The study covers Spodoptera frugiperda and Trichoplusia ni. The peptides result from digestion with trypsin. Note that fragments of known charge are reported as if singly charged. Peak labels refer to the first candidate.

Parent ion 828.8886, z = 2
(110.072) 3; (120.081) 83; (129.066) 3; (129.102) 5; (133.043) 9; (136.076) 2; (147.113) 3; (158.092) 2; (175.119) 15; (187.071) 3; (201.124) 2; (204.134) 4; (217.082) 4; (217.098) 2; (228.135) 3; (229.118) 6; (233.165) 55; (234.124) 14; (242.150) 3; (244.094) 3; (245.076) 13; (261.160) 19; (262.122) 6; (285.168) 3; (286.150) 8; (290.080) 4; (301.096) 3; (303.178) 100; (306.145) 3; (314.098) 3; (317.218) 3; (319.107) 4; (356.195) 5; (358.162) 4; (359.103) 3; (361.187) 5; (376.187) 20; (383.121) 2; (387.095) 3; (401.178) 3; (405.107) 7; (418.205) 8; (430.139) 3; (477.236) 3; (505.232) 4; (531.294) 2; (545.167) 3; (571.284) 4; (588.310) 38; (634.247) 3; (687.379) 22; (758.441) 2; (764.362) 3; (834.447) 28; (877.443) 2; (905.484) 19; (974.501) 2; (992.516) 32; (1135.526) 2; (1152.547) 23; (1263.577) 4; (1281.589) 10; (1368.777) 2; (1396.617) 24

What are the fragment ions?
303.178 (y(2)); 120.081 (immonium F); 233.165 (a(2)); 588.310 (y(5)); 992.516 (y(9)); 834.447 (y(7)); 1396.617 (y(12)); 1152.547 (y(10)); 687.379 (y(6)); 376.187 (b(3)); 905.484 (y(8)); 261.160 (b(2)); 175.119 (y(1)); 245.076 (internal-DE); 1281.589 (y(11)); 133.043 (immonium C(cam)); 286.150 (y(2)-NH3); 418.205 (y(3)); 405.107 (internal-DEC[Carbamidomethyl]); 229.118 (internal-LD); 505.232 (b(4)); 290.080 (internal-EC[Carbamidomethyl]); 217.082 (internal-DE-CO); 319.107 (internal-C[Carbamidomethyl]SA); 358.162 (internal-LDE); 1263.577 (y(11)-H2O); 571.284 (y(5)-NH3); 285.168 (y(2)-H2O); 401.178 (y(3)-NH3); 477.236 (a(4)); 244.094 (internal-DQ); 301.096 (internal-C[Carbamidomethyl]SA-H2O); 387.095 (internal-DEC[Carbamidomethyl]-H2O); 306.145 (internal-SAF); 201.124 (internal-LD-CO); 531.294 (y(4)); 974.501 (y(9)-H2O); 158.092 (y(1)-NH3); 1135.526 (y(10)-NH3)

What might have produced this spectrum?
{"FLDEC[Carbamidomethyl]SAFVGLDQR": "firm, 99%"}